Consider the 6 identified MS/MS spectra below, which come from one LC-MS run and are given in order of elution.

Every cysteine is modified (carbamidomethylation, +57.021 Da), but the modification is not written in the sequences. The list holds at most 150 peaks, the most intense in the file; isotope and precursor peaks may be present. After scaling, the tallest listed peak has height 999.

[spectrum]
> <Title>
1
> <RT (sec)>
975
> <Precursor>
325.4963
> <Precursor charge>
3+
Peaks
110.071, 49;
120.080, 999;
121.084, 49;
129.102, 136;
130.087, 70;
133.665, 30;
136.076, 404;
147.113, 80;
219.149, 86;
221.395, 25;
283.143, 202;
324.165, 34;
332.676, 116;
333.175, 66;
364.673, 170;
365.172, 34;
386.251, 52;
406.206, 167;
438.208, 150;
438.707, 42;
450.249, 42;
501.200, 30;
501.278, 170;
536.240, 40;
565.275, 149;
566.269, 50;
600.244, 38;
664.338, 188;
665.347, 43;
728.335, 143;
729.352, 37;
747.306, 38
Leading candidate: VFYDRM[Oxidation]K (0.99)
Molecular formula: C44H67N11O12S | Measured neutral mass: 973.467 Da
Annotation:
| m/z | ion |
|---|---|
| 147.11 | y1 |
| 450.25 | y3 |
| 565.28 | y4 |
| 283.14 | y4++ |
| 728.34 | y5 |
| 364.67 | y5++ |
| 438.21 | y6++ |
| 129.10 | y1-H2O |
| 130.09 | y1-NH3 |
| 386.25 | y3-CH4SO |
| 501.28 | y4-CH4SO |
| 664.34 | y5-CH4SO |
| 332.68 | y5-CH4SO++ |
| 406.21 | y6-CH4SO++ |
| 219.15 | a2 |
| 120.08 | immonium F |
| 136.08 | immonium Y |
| 121.08 | immonium F 13C |
| 333.18 | y5-CH4SO++ 13C |
| 365.17 | y5++ 13C |
| 438.71 | y6++ 13C |
| 665.35 | y5-CH4SO 13C |

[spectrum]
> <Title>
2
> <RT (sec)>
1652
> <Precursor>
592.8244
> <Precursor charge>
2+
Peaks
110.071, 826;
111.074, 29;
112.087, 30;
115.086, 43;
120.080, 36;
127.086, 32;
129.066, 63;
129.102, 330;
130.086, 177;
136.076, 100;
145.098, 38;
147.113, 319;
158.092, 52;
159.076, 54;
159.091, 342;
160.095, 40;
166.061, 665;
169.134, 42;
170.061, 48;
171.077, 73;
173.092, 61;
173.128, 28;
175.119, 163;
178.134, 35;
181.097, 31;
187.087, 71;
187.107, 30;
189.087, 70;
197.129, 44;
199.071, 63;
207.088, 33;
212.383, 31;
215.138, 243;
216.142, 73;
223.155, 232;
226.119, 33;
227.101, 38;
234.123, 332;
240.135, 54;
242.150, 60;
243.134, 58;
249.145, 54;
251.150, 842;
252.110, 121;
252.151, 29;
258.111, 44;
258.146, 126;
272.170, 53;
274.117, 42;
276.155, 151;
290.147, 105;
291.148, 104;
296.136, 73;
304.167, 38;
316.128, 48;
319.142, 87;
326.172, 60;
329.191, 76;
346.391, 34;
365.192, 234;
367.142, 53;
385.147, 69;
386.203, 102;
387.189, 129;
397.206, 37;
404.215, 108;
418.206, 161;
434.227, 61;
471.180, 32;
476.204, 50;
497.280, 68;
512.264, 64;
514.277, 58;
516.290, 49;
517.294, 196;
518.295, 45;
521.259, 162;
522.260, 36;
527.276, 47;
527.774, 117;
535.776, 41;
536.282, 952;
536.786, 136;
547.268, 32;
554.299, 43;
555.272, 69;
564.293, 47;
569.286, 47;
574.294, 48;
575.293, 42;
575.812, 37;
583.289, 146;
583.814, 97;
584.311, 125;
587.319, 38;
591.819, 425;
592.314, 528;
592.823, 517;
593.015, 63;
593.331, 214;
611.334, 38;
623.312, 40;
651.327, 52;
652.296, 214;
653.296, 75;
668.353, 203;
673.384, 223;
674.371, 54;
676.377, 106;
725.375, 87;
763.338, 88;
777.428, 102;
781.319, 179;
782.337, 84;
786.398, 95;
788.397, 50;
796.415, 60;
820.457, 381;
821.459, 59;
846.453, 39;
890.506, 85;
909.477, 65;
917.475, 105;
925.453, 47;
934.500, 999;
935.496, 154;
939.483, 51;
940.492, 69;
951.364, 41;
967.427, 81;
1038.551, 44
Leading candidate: IHNFGVIQEK (0.99)
Molecular formula: C54H85N15O15 | Source protein: Very long-chain specific acyl-CoA dehydrogenase, mitochondrial (Acadvl, P50544) | Measured neutral mass: 1183.634 Da
Annotation:
| m/z | ion |
|---|---|
| 147.11 | y1 |
| 276.16 | y2 |
| 404.22 | y3 |
| 517.29 | y4 |
| 673.38 | y6 |
| 820.46 | y7 |
| 934.50 | y8 |
| 536.28 | y9++ |
| 251.15 | b2 |
| 365.19 | b3 |
| 512.26 | b4 |
| 569.29 | b5 |
| 668.35 | b6 |
| 1038.55 | b9 |
| 129.10 | y1-H2O |
| 130.09 | y1-NH3 |
| 258.15 | y2-H2O |
| 386.20 | y3-H2O |
| 387.19 | y3-NH3 |
| 917.48 | y8-NH3 |
| 527.28 | y9-H2O++ |
| 527.77 | y9-NH3++ |
| 651.33 | b6-NH3 |
| 326.17 | b6-NH3++ |
| 223.16 | a2 |
| 583.81 | precursor-H2O++ |
| 584.31 | precursor-NH3++ |
| 592.82 | precursor++ |
| 242.15 | internal IQ |
| 252.11 | internal HN |
| 304.17 | internal FGV |
| 319.14 | internal NFG |
| 418.21 | internal NFGV |
| 110.07 | immonium H |
| 120.08 | immonium F |
| 111.07 | immonium H 13C |
| 252.15 | b2 13C |
| 518.30 | y4 13C |
| 536.79 | y9++ 13C |
| 593.33 | precursor++ 13C |
| 821.46 | y7 13C |
| 935.50 | y8 13C |

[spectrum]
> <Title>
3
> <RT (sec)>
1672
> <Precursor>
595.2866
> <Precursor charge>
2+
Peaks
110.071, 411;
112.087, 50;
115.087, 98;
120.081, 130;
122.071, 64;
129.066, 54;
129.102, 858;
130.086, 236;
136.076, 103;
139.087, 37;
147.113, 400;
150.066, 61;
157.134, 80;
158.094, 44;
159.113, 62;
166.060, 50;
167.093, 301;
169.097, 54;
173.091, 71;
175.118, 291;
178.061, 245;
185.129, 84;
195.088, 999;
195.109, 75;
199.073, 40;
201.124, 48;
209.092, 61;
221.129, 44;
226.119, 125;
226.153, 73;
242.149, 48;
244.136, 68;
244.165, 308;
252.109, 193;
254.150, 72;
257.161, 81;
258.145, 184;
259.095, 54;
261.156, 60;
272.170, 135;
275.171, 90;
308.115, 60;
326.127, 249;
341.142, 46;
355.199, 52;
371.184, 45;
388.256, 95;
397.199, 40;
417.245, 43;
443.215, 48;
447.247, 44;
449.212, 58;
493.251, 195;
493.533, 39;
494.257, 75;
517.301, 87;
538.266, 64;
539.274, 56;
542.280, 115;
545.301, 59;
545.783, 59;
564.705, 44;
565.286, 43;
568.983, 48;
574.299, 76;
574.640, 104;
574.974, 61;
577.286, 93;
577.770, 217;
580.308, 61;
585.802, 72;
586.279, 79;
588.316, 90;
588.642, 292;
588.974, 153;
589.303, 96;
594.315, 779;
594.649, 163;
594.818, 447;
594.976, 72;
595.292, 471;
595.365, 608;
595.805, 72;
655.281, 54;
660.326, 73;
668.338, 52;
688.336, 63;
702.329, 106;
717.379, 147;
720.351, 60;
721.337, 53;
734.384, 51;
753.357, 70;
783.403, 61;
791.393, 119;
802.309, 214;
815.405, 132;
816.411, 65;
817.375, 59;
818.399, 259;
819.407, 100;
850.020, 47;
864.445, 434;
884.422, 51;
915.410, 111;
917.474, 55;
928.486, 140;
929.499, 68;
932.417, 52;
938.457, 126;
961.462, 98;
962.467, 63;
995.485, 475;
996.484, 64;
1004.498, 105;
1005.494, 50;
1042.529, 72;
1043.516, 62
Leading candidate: GHMFAEELQK (0.99)
Molecular formula: C52H80N14O16S | Source protein: Corrinoid adenosyltransferase MMAB (Mmab, Q9D273) | Measured neutral mass: 1188.559 Da
Annotation:
| m/z | ion |
|---|---|
| 147.11 | y1 |
| 275.17 | y2 |
| 388.26 | y3 |
| 517.30 | y4 |
| 717.38 | y6 |
| 864.45 | y7 |
| 995.49 | y8 |
| 195.09 | b2 |
| 326.13 | b3 |
| 802.31 | b7 |
| 915.41 | b8 |
| 129.10 | y1-H2O |
| 130.09 | y1-NH3 |
| 257.16 | y2-H2O |
| 258.15 | y2-NH3 |
| 308.12 | b3-H2O |
| 167.09 | a2 |
| 586.28 | precursor-H2O++ |
| 443.22 | internal AEEL |
| 110.07 | immonium H |
| 120.08 | immonium F |
| 996.48 | y8 13C |
Looks chimeric with: GGHFAAFEEPK, charge 2, m/z 595.28; its peaks: y2 244.17, b3 252.11, y6 720.35, y7 791.39, y8 938.46

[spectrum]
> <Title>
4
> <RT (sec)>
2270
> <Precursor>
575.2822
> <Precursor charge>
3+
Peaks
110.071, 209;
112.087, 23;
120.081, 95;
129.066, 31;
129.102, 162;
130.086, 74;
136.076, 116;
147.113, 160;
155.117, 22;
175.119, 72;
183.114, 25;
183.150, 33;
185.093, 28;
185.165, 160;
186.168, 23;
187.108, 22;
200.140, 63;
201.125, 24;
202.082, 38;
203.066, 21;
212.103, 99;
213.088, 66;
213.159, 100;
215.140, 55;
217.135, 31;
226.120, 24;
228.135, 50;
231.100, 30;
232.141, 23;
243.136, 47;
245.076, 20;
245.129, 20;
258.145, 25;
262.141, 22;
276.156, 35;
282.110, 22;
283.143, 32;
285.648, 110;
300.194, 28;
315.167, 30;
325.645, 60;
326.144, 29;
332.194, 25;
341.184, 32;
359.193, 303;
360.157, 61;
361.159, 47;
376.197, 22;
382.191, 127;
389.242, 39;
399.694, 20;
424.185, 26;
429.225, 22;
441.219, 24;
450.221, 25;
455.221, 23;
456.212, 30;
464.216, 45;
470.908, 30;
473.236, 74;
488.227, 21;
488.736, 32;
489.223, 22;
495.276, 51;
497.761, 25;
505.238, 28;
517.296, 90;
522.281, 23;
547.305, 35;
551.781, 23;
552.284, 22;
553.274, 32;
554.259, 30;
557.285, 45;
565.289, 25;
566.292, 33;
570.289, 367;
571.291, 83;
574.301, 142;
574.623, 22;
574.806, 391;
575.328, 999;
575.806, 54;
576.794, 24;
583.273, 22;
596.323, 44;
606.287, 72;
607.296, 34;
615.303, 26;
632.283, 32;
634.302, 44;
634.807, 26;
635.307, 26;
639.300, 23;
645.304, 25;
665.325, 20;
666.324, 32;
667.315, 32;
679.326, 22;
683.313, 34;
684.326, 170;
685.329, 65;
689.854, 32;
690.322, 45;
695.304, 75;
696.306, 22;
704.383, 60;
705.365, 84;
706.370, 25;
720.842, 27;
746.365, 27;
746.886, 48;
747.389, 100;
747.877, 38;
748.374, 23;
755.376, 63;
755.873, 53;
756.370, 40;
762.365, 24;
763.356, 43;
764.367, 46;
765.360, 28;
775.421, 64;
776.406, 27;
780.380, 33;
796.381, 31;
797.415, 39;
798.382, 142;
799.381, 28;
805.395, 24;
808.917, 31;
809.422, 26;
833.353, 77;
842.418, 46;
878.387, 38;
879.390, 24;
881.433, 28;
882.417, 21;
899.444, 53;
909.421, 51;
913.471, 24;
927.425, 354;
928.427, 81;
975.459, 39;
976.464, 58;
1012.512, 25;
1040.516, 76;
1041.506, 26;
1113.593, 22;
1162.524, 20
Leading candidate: LMHLTSDELNPNPDK (0.99)
Molecular formula: C73H118N20O26S | Source protein: NudC domain-containing protein 1 (Nudcd1, Q6PIP5) | Measured neutral mass: 1722.825 Da
Annotation:
| m/z | ion |
|---|---|
| 147.11 | y1 |
| 262.14 | y2 |
| 359.19 | y3 |
| 473.24 | y4 |
| 570.29 | y5 |
| 285.65 | y5++ |
| 684.33 | y6 |
| 797.42 | y7 |
| 245.13 | b2 |
| 382.19 | b3 |
| 495.28 | b4 |
| 596.32 | b5 |
| 798.38 | b7 |
| 399.69 | b7++ |
| 927.43 | b8 |
| 464.22 | b8++ |
| 1040.52 | b9 |
| 129.10 | y1-H2O |
| 130.09 | y1-NH3 |
| 341.18 | y3-H2O |
| 455.22 | y4-H2O |
| 456.21 | y4-NH3 |
| 666.32 | y6-H2O |
| 606.29 | y11-H2O++ |
| 909.42 | b8-H2O |
| 217.14 | a2 |
| 1012.51 | a9 |
| 185.09 | internal PD-CO |
| 200.14 | internal LN-CO |
| 203.07 | internal SD |
| 212.10 | internal NP |
| 213.09 | internal PD |
| 215.14 | internal LT |
| 228.14 | internal LN |
| 243.14 | internal EL |
| 245.08 | internal DE |
| 326.14 | internal NPN |
| 424.19 | internal PNPD |
| 110.07 | immonium H |
| 571.29 | y5 13C |
| 685.33 | y6 13C |
| 799.38 | b7 13C |
| 928.43 | b8 13C |
Looks chimeric with: DRM[Oxidation]VNSNLASVEELK, charge 3, m/z 574.29; its peaks: y3 389.24, b5 632.28, y6 704.38, y7 775.42, b7 833.35

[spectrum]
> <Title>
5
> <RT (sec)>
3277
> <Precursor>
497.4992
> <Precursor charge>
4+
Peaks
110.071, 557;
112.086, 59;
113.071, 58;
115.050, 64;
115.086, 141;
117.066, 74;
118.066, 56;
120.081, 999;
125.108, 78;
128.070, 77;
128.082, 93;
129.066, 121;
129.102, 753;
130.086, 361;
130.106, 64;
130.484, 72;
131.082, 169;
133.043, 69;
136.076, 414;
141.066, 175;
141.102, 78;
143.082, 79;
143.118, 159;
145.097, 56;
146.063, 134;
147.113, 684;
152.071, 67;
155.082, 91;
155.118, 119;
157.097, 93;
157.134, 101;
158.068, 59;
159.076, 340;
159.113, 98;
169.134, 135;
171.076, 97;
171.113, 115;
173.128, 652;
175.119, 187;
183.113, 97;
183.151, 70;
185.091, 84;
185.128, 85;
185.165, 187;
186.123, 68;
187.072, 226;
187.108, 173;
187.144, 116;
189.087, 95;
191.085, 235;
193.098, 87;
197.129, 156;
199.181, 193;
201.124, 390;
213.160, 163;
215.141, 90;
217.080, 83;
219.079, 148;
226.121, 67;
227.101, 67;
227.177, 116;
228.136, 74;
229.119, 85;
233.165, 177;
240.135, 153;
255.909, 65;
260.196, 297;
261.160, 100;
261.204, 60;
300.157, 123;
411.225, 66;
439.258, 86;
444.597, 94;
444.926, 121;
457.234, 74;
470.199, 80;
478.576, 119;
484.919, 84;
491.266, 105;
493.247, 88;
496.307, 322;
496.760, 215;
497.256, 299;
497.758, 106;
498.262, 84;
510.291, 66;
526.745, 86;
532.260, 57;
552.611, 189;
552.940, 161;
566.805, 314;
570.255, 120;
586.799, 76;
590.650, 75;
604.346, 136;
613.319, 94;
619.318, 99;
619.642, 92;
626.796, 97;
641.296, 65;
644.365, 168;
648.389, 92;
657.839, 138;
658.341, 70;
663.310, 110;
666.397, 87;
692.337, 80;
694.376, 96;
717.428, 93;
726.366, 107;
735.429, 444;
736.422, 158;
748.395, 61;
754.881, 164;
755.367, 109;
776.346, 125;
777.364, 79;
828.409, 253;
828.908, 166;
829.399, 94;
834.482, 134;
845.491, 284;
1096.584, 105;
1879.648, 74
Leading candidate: MSIFGHSMGGHGALICALK (0.99)
Molecular formula: C86H139N25O23S3 | Measured neutral mass: 1985.968 Da
Annotation:
| m/z | ion |
|---|---|
| 147.11 | y1 |
| 260.20 | y2 |
| 491.27 | y4 |
| 604.35 | y5 |
| 717.43 | y6 |
| 845.49 | y8 |
| 1096.58 | y11 |
| 657.84 | y13++ |
| 726.37 | y14++ |
| 754.88 | y15++ |
| 828.41 | y16++ |
| 552.61 | y16+++ |
| 619.32 | y18+++ |
| 219.08 | b2 |
| 129.10 | y1-H2O |
| 130.09 | y1-NH3 |
| 191.09 | a2 |
| 493.25 | precursor-NH3++++ |
| 110.07 | immonium H |
| 120.08 | immonium F |
| 133.04 | immonium C(cam) |
| 130.11 | y1-H2O 13C |
| 552.94 | y16+++ 13C |
| 658.34 | y13++ 13C |
| 828.91 | y16++ 13C |

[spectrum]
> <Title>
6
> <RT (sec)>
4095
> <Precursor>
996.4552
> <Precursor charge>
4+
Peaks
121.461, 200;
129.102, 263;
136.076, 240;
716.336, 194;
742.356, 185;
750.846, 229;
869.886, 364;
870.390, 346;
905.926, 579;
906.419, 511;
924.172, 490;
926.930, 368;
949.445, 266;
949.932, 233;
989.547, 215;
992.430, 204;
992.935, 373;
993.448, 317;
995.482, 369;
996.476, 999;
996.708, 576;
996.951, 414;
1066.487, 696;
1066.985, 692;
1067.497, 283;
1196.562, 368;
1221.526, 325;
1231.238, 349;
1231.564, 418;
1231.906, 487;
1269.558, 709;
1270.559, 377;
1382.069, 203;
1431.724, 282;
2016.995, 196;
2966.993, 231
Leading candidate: YQHDDGRVSYPLCFIFSSPVGCKPEQQMMYAGSK (0.90)
Molecular formula: C175H260N46O53S4 | Measured neutral mass: 3981.792 Da
Annotation:
| m/z | ion |
|---|---|
| 1269.56 | y11 |
| 905.93 | y16++ |
| 949.45 | y17++ |
| 992.94 | y18++ |
| 1066.49 | y19++ |
| 1196.56 | y21++ |
| 1231.24 | y32+++ |
| 1221.53 | b10 |
| 716.34 | b12++ |
| 869.89 | b14++ |
| 129.10 | y1-H2O |
| 136.08 | immonium Y |
| 870.39 | b14++ 13C |
| 1066.99 | y19++ 13C |
| 1231.56 | y32+++ 13C |
| 1231.91 | y32+++ 13C2 |
| 1270.56 | y11 13C |

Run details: The study covers Homo sapiens and Mus musculus. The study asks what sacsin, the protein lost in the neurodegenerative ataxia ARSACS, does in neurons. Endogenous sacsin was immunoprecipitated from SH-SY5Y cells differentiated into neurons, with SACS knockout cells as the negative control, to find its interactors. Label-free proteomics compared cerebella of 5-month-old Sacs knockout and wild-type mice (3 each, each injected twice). Experimental condition: strain: C57BL/6; material: cerebellum; genotype: wild type; extract: whole tissue lysate (8 M urea); method: Orbitrap Exploris 480. The proteins were cleaved with trypsin. Fragmentation by HCD.